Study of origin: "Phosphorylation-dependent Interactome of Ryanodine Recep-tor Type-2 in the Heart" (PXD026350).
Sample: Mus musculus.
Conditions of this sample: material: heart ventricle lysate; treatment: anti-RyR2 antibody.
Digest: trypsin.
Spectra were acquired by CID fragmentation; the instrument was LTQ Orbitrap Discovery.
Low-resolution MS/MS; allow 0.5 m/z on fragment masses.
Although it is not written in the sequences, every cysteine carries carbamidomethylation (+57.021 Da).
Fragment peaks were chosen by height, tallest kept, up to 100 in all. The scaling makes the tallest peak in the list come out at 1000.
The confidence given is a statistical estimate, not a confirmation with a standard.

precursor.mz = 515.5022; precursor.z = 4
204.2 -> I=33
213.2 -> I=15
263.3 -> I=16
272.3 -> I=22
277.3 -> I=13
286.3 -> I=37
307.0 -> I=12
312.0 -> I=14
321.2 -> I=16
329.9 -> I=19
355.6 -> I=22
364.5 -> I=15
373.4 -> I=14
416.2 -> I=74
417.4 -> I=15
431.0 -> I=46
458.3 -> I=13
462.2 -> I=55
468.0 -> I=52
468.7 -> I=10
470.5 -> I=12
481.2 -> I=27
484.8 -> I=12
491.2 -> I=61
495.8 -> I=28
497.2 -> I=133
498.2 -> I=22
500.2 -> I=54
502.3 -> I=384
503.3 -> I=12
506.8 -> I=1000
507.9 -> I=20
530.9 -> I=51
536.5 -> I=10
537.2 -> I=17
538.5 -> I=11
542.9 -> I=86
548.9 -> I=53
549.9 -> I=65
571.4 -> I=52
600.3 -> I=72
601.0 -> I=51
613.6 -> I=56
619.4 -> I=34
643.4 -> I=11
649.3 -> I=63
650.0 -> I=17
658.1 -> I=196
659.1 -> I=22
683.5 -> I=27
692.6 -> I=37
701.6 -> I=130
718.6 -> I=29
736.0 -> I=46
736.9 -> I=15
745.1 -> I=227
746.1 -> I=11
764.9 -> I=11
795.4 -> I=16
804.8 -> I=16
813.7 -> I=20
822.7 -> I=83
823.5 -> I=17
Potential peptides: {"LKDLTSSDTFKEYDPDGK": "firm, 99%"}
Chemical formula: C90H139N21O34 | Share of listed intensity explained: 23% | Cleavages seen: 6 of 17 | Precursor neutral mass: 2057.980 Da | Order not fixed by the main ion series: L1-T5, D8-T9, F10-Y13, P15-K18
Peak identities:
  481.2 b9^2
  497.2 y13^3
  530.9 y5
  658.1 b6
  659.1 b6+i
  701.6 y12^2
  745.1 b7
  746.1 b7+i
  822.7 b14^2